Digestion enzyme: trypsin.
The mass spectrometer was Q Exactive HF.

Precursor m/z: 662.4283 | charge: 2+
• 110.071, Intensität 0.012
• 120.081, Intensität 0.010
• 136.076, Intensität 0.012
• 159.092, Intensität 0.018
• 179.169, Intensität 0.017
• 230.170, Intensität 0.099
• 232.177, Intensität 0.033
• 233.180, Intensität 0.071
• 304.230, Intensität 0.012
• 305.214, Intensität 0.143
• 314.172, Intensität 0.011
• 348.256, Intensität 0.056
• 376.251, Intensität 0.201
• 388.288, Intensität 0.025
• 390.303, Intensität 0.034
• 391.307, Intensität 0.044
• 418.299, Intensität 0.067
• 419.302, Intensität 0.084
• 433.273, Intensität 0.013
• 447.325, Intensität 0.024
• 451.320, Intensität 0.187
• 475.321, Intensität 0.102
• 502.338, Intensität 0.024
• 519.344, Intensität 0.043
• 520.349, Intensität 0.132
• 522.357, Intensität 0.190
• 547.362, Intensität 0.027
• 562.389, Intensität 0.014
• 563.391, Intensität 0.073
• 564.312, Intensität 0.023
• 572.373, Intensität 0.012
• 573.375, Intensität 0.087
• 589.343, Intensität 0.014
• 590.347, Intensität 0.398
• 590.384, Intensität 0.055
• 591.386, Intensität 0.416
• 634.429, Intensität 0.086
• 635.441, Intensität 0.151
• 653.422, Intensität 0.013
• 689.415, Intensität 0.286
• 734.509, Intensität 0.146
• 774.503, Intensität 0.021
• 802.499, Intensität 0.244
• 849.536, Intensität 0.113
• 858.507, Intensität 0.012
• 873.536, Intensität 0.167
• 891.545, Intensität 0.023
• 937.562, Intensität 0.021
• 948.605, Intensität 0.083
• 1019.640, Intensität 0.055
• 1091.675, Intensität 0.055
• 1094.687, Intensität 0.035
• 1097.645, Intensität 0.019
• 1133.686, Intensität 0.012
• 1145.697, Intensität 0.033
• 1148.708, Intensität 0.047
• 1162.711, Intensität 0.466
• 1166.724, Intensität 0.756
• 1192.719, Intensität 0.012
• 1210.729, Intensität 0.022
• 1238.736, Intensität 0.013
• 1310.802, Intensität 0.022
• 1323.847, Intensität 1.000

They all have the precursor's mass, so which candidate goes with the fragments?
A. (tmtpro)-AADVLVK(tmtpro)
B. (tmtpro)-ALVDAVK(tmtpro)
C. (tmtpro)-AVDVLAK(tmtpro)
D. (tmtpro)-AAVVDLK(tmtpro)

C. Matched fragment ions of the b and y series: 4 for A, 4 for B, 12 for C and 4 for D.

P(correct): 99%
Assigned peaks:
305.214 → whole tag
314.172 → internal VDV
348.256 → a1
376.251 → b1
447.325 → a2
451.320 → y1
475.321 → b2
522.357 → y2
590.347 → b3
635.441 → y3
653.422 → p-H2O(2+)
689.415 → b4
734.509 → y4
774.503 → a5
802.499 → b5
849.536 → y5
873.536 → b6
948.605 → y6
1323.847 → p